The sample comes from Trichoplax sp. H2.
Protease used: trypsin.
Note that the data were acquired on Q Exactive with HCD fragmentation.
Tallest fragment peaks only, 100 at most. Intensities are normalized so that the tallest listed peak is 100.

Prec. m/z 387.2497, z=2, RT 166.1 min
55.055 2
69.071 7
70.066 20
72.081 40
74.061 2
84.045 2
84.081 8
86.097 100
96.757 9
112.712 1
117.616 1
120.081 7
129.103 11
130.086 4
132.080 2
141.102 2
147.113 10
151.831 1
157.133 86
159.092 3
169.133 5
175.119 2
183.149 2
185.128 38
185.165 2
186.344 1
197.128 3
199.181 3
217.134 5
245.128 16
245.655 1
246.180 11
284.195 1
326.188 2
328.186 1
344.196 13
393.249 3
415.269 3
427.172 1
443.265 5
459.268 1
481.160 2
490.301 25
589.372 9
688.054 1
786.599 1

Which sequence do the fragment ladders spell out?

Precursor neutral mass is 772.485 Da (m/z 387.2497, charge state 2+).

y series from the C-terminal end, starting value H2O + H+ (19.018):
y1 147.113: +128.095 = K
y2 246.180: +99.067 = V
y3 393.249: +147.069 = F
y4 490.301: +97.052 = P
y5 589.372: +99.071 = V
Remaining mass between the last y ion and MH+: 184.12 = a gap consistent with A + L/I

b ladder as read from the N-terminus, with a proton (1.007) as the base:
b2 185.128: +184.121 = a gap consistent with A + L/I
b3 284.195: +99.067 = V

Putting the steps together: [184.121 Da]VPFVK. This is not a full sequence.

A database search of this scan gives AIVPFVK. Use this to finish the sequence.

- AI: calculated 184.121, observed 184.121
Whole peptide: calculated 772.485 Da, measured 772.485.

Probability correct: 99%
Ions assigned: immonium P (70.066), immonium V (72.081), immonium K-NH3 (84.081), immonium L/I (86.097), immonium F (120.081), y1-H2O (129.103), y1-NH3 (130.086), y1 (147.113), a2 (157.133), int VP-CO (169.133), b2 (185.128), int VP (197.128), int PF-CO (217.134), int PF (245.128), y4++ (245.655), y2 (246.180), b3 (284.195), int VPF (344.196), y3 (393.249), int VPFV (443.265), y4 (490.301), y5 (589.372)